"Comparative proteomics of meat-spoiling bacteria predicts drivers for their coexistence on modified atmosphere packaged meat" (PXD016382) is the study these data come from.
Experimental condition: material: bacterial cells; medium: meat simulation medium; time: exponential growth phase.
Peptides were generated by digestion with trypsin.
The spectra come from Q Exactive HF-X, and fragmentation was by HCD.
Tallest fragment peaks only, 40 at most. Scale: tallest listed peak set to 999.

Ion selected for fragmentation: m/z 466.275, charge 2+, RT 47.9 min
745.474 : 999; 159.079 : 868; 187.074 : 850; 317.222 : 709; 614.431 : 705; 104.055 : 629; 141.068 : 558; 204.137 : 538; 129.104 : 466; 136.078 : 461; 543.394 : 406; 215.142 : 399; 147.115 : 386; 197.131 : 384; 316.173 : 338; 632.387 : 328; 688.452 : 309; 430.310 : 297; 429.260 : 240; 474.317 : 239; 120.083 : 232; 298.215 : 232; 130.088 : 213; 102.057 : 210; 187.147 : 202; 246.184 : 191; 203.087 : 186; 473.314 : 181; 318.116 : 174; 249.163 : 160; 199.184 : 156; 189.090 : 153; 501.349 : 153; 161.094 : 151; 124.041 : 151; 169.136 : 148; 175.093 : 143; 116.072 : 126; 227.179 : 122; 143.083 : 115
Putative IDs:
- GEMALIIGK, 99%
Matched intensity: 66% | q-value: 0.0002 | Protein match: Cation:proton antiporter (RAK27_02245, A0AAW9JM61) | Organism: Carnobacterium maltaromaticum | Observed mass: 930.535 Da | Order not fixed by the main ion series: G1-E2
Ions assigned:
- 745.474: y_7
- 159.079: a_2
- 187.074: b_2
- 317.222: y_3
- 614.431: y_6
- 104.055: immonium M
- 204.137: y_2
- 129.104: y_1-H2O
- 543.394: y_5
- 147.115: y_1
- 316.173: int. MAL
- 430.310: y_4
- 429.260: int. MALI
- 298.215: int. ALI
- 130.088: y_1-NH3
- 102.057: immonium E
- 203.087: int. MA
- 318.116: b_3
- 199.184: int. LI-CO
- 175.093: int. MA-CO
- 227.179: int. LI